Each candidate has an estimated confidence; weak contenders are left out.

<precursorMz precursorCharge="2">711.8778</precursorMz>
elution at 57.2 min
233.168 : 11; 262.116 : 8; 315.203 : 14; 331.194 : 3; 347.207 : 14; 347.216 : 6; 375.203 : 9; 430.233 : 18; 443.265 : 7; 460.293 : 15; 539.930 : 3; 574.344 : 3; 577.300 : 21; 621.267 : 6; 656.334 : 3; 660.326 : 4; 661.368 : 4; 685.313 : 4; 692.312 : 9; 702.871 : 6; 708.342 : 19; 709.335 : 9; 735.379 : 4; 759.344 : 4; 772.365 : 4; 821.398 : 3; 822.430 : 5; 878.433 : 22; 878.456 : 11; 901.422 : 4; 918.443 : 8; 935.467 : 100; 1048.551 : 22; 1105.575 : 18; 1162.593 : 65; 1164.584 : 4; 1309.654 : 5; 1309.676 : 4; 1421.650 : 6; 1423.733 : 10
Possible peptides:
1) IFGGIGGLMFDAPK	0.99
Precursor error: +2.3 ppm | Intensity explained: 67% | Backbone bonds with an ion: 9 of 13 | Measured neutral mass: 1421.741 Da | Cleavage: one end was not made by the enzyme | Residues the ladder does not order: G6-L8, A12-K14
What each peak is: a2 233.168, y3 315.203, a4 347.207, b4 375.203, y4 430.233, y5 577.300, prec-H2O²⁺ 702.871, y6 708.342, y9-NH3 918.443, y9 935.467, y10 1048.551, y11 1105.575, y12 1162.593, y13 1309.654

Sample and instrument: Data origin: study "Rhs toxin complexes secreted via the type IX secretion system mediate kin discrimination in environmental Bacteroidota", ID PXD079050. The sample was taken from Chryseobacterium nematophagum. Experimental condition: material: culture supernatant (secreted proteins); time: overnight culture; extract: TCA precipitation. The peptides come from proteins digested with trypsin. Spectra from timsTOF HT.